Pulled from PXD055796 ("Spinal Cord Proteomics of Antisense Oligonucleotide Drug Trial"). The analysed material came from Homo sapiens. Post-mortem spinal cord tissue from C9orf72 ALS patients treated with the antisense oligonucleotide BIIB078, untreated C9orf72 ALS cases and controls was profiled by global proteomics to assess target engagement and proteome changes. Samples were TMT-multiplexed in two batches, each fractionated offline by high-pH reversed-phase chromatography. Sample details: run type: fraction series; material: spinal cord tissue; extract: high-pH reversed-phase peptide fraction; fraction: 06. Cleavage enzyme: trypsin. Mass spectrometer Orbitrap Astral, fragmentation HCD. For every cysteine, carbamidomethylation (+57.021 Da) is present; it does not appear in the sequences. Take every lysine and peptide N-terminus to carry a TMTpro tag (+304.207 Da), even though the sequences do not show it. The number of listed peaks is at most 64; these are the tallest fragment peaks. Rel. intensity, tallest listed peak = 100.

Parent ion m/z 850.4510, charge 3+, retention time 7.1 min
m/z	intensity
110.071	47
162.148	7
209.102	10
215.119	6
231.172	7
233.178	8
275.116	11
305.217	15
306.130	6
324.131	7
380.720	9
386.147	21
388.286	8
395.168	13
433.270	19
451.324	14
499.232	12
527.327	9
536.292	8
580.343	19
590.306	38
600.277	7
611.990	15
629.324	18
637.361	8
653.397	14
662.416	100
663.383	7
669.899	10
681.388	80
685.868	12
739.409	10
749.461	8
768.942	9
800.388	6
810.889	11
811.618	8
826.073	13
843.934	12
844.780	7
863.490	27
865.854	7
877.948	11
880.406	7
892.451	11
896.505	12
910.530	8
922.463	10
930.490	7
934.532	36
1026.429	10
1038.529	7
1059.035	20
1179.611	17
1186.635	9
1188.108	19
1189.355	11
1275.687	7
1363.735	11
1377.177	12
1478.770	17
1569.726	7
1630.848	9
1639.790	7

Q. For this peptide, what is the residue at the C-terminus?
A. K, lysine.

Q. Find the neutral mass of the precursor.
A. The value is 2548.331 Da, the product of (m/z − 1.00728) and 3.

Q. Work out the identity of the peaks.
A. 110.071 [imm(H)]; 209.102 [internal HA]; 305.217 [whole tag]; 324.131 [internal ADH]; 386.147 [internal PCQ]; 395.168 [internal ADHA]; 433.270 [b1+]; 451.324 [y1+]; 499.232 [internal PCQL]; 536.292 [y7++]; 580.343 [b2+]; 629.324 [y9++]; 653.397 [a3+]; 662.416 [y3+]; 663.383 [b3-H2O+]; 681.388 [b3+]; 685.868 [y10++]; 749.461 [y4+]; 843.934 [b12++]; 844.780 [precursor-NH3+++]; 863.490 [y5+]; 877.948 [y13-NH3++]; 892.451 [b13-NH3++]; 934.532 [y6+]; 1059.035 [y16++]; 1179.611 [b7+]; 1186.635 [y8+]; 1275.687 [b8-NH3+]; 1363.735 [b9+]; 1478.770 [b10+]

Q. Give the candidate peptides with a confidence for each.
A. QFTPCQLLADHANSPNK [confident, 99%]

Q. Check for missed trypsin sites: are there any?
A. None were missed.

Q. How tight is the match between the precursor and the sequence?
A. Error in ppm: -1.6 (calculated m/z 850.4524).